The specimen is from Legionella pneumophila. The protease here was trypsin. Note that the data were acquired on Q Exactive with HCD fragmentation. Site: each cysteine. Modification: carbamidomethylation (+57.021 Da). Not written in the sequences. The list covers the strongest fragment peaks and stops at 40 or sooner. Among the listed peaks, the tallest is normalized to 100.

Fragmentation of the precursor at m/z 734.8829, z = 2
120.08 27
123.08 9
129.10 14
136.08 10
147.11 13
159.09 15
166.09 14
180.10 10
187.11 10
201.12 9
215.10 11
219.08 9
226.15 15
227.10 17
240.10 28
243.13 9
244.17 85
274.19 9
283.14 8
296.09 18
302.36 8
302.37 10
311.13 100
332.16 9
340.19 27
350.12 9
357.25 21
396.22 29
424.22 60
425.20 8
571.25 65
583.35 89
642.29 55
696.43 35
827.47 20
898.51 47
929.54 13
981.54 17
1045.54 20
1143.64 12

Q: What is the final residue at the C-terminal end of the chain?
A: That is lysine (K).

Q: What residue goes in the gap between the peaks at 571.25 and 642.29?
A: gap=71.04; residue=alanine (A); residue mass=71.04

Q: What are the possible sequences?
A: [-17.0265]-QQALM[+15.9949]AMLPELPK [confident, 99%]

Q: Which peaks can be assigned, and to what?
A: 311.13: b3, 583.35: y5, 244.17: y2, 571.25: b5, 424.22: b4, 642.29: b6, 898.51: y8, 696.43: y6, 396.22: a4, 240.10: b2, 340.19: int. LPE, 357.25: y3, 1045.54: y9, 827.47: y7, 981.54: y9-64, 227.10: int. PE, 226.15: y2-18, 129.10: y1-18, 147.11: y1, 332.16: int. ALM[+15.9949], 243.13: int. EL, 219.08: int. M[+15.9949]A, 350.12: int. M[+15.9949]AM, 283.14: a3

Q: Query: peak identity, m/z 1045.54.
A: Ion y9 is the peak at m/z 1045.54: the last 9 residues (MAMLPELPK), charge 1+.

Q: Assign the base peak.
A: It is b3 at m/z 311.13: the first 3 residues (QQA), charge 1+.

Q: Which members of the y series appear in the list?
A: y1, y2, y3, y5, y6, y7, y8 and y9.